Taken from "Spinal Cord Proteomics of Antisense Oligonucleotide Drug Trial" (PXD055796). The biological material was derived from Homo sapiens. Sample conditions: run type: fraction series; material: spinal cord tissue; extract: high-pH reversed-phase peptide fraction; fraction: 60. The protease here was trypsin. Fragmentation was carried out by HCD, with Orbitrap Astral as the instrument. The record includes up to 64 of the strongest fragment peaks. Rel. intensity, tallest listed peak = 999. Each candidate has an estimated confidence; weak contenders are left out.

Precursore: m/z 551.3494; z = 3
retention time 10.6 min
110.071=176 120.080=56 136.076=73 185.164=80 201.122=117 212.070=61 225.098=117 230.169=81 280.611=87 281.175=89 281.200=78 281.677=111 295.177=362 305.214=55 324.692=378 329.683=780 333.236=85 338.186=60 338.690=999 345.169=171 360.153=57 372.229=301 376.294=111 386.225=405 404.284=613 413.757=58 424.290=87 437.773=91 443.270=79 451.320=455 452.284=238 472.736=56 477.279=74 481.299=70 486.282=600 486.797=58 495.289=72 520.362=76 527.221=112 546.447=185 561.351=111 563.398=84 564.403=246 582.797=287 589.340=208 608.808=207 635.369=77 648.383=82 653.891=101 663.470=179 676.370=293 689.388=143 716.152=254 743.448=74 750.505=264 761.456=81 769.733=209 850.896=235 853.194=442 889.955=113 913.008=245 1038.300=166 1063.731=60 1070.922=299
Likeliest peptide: [TMTpro]-FHSILSVLK[TMTpro] (very strong)
Elemental formula: C66[13C]14H132N14[15N]4O18; Monoisotopic mass: 1651.0318 Da; Precursor mass error: -3.3 ppm; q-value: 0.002; Protein match: NAD(P)H-hydrate epimerase (NAXE, Q8NCW5); Residues: 200-208; Observed mass: 1651.026 Da; Termini: one end was not made by the enzyme; Order not fixed by the main ion series: none
Matched peaks:
- 110.07: imm H
- 120.08: imm F
- 201.12: internal SI
- 225.10: internal HS
- 295.18: b2++
- 305.21: intact tag
- 329.68: b3-H2O++
- 338.69: b3++
- 386.23: b4-H2O++
- 424.29: a1
- 451.32: y1
- 452.28: b1
- 486.28: b6-H2O++
- 495.29: b6++
- 561.35: a2
- 564.40: y2
- 589.34: b2
- 648.38: a3
- 663.47: y3
- 676.37: b3
- 750.51: y4